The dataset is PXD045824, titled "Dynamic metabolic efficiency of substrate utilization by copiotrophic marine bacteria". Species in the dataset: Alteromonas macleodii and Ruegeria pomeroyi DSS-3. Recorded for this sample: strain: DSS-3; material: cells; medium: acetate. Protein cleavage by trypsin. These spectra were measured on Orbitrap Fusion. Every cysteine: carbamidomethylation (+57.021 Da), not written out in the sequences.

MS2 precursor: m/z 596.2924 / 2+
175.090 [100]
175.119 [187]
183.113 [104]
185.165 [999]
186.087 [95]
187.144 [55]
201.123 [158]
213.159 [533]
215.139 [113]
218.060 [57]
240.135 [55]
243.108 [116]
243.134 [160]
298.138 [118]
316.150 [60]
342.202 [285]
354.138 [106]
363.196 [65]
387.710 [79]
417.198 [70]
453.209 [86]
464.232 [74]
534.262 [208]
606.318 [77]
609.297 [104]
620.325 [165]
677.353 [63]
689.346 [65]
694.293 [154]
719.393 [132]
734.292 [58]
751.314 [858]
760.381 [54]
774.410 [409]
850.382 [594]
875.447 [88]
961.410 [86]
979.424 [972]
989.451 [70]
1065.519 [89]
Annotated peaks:
* 175.119 = y1
* 185.165 = a2
* 213.159 = b2
* 215.139 = internal IE-CO
* 218.060 = internal GC
* 243.134 = internal IE
* 342.202 = b3
* 363.196 = y3
* 534.262 = y5
* 694.293 = y6
* 734.292 = y7-NH3
* 751.314 = y7
* 850.382 = y8
* 961.410 = y9-H2O
* 979.424 = y9
Peptide: VIEVGCGNSTR
Confidence: confident, 99%
Modifications: only the fixed ones; Taxon: Ruegeria pomeroyi; Residues the ladder does not order: V1-I2, G7-N8, S9-T10
Likely interfering peptide: DSITPATTGATR (2+, m/z 595.80): b3 316.150, b4 417.198, y6 606.318, y7 677.353, y8 774.410